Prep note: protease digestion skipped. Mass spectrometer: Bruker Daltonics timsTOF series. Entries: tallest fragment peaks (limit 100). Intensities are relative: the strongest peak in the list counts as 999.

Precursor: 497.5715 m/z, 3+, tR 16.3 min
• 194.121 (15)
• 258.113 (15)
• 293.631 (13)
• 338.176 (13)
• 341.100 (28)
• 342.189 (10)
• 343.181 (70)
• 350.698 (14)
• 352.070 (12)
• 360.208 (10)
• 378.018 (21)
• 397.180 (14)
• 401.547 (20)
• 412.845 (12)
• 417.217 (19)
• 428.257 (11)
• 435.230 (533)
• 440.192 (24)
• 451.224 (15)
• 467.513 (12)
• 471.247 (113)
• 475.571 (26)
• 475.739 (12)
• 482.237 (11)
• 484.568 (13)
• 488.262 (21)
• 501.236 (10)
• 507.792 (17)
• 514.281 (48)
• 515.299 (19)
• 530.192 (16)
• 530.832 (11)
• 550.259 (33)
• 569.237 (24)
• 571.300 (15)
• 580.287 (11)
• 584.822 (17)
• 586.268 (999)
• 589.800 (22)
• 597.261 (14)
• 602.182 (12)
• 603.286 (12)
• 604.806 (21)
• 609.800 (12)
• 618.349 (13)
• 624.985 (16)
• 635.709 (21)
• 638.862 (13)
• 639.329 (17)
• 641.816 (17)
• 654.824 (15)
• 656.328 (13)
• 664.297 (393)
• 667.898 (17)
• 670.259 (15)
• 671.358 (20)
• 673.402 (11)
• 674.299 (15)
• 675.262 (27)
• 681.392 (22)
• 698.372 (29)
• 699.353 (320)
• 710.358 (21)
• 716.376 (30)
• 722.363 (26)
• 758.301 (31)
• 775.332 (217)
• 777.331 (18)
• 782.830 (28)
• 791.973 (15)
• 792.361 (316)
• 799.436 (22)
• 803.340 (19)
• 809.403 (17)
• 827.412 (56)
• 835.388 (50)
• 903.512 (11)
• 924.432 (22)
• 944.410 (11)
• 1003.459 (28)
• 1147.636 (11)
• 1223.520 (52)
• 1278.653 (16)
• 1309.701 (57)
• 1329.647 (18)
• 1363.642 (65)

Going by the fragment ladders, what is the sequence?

The neutral mass is 1489.693 Da for the 3+ precursor at m/z 497.5715.

In the y series, reading runs from the C-terminus and begins at water plus a proton (19.018):
y2 338.176: +319.158 = perhaps R + Y (order unknown)
y3 435.230: +97.054 = P
y4 550.259: +115.029 = D
y5 664.297: +114.038 = N
y6 792.361: +128.064 = Q
From the final y ion to the full peptide (MH+): 698.34 = a gap, not read here

We read the b series from the N-terminus, starting from a proton (1.007):
b2 343.181: +342.174 = perhaps R + W (order unknown)
b3 471.247: +128.066 = Q
b4 586.268: +115.021 = D
b5 699.353: +113.085 = L/I
b6 827.412: +128.059 = Q

Putting the steps together: [342.174]QDLQNDP[319.158]. This is not a full sequence. Any L could be I.

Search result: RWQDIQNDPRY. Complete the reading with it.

- RW: calculated 342.180, observed 342.174
- RY: calculated 319.164, observed 319.158
Calculated mass 1489.706 Da; observed 1489.693 Da.

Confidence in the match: 0.99
Assignments:
| m/z | ion |
|---|---|
| 338.176 | y2 |
| 435.230 | y3 |
| 550.259 | y4 |
| 664.297 | y5 |
| 792.361 | y6 |
| 343.181 | b2 |
| 471.247 | b3 |
| 586.268 | b4 |
| 293.631 | b4²⁺ |
| 699.353 | b5 |
| 827.412 | b6 |
| 417.217 | y3-H2O |
| 775.332 | y6-NH3 |
| 1003.459 | y8-NH3 |
| 569.237 | b4-NH3 |
| 809.403 | b6-H2O |
| 924.432 | b7-NH3 |
| 671.358 | a5 |